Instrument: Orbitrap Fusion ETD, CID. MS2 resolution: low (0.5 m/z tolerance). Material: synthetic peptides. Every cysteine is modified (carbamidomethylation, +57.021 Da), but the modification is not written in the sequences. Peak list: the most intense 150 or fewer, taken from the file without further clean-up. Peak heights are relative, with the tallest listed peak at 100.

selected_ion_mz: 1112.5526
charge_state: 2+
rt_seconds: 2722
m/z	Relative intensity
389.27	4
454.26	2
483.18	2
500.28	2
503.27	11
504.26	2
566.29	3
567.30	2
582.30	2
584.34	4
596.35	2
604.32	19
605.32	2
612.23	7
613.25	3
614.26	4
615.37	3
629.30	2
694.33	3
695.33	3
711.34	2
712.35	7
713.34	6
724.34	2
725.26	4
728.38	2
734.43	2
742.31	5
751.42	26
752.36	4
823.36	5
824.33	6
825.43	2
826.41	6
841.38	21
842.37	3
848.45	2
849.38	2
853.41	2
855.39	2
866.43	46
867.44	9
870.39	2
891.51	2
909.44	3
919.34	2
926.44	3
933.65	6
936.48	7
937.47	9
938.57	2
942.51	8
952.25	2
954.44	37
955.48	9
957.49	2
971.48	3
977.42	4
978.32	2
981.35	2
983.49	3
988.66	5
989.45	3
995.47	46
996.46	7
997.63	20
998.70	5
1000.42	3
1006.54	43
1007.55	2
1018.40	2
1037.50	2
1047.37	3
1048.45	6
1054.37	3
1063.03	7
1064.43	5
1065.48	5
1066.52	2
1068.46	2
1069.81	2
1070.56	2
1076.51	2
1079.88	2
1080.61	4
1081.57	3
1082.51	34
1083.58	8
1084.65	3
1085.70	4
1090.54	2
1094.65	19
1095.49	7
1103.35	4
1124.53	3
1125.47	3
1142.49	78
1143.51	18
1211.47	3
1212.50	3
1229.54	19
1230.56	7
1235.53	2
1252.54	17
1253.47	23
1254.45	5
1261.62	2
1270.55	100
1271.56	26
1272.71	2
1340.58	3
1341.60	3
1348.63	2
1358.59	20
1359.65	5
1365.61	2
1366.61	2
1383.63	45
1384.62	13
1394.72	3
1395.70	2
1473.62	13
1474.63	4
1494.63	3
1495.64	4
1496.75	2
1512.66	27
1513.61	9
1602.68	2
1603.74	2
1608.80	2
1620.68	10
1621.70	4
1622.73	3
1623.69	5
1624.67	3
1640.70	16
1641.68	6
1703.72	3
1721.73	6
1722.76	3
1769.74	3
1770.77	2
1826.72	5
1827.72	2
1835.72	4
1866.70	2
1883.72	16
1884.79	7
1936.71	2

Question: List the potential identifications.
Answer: VLQGGEQEIQFEDFTNTLR
ID confidence: very high, 99%

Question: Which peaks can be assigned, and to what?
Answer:
- 389.27: y3
- 503.27: y4
- 504.26: y4 13C
- 566.29: b6-H2O
- 584.34: b6
- 604.32: y5
- 605.32: y5 13C
- 694.33: b7-H2O
- 712.35: b7
- 751.42: y6
- 752.36: y6 13C
- 823.36: b8-H2O
- 824.33: b8-NH3
- 825.43: b8-NH3 13C
- 841.38: b8
- 842.37: b8 13C
- 848.45: y7-H2O
- 866.43: y7
- 867.44: y7 13C
- 926.44: a9
- 936.48: b9-H2O
- 937.47: b9-NH3
- 938.57: b9-NH3 13C
- 942.51: y16++
- 954.44: b9
- 955.48: b9 13C
- 977.42: y8-H2O
- 995.47: y8
- 996.46: y8 13C
- 997.63: y17-H2O++
- 1006.54: y17++
- 1064.43: b10-H2O
- 1082.51: b10
- 1083.58: b10 13C
- 1124.53: y9-H2O
- 1125.47: y9-NH3
- 1142.49: y9
- 1143.51: y9 13C
- 1211.47: b11-H2O
- 1212.50: b11-NH3
- 1229.54: b11
- 1230.56: b11 13C
- 1252.54: y10-H2O
- 1253.47: y10-NH3
- 1254.45: y10-NH3 13C
- 1270.55: y10
- 1271.56: y10 13C
- 1340.58: b12-H2O
- 1341.60: b12-NH3
- 1358.59: b12
- 1359.65: b12 13C
- 1365.61: y11-H2O
- 1366.61: y11-NH3
- 1383.63: y11
- 1384.62: y11 13C
- 1473.62: b13
- 1474.63: b13 13C
- 1494.63: y12-H2O
- 1495.64: y12-NH3
- 1496.75: y12-NH3 13C
- 1512.66: y12
- 1513.61: y12 13C
- 1602.68: b14-H2O
- 1620.68: b14
- 1621.70: b14 13C
- 1623.69: y13-NH3
- 1624.67: y13-NH3 13C
- 1640.70: y13
- 1641.68: y13 13C
- 1703.72: b15-H2O
- 1721.73: b15
- 1722.76: b15 13C
- 1769.74: y14
- 1770.77: y14 13C
- 1826.72: y15
- 1827.72: y15 13C
- 1835.72: b16
- 1883.72: y16
- 1884.79: y16 13C

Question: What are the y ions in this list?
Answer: y3, y4, y5, y6, y7, y8, y9, y10, y11, y12, y13, y14, y15, y16 and y17.

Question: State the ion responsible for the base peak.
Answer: That's y10 at m/z 1270.55, in other words the last 10 residues (QFEDFTNTLR), charge 1+.

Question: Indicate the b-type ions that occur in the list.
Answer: b6, b7, b8, b9, b10, b11, b12, b13, b14, b15 and b16.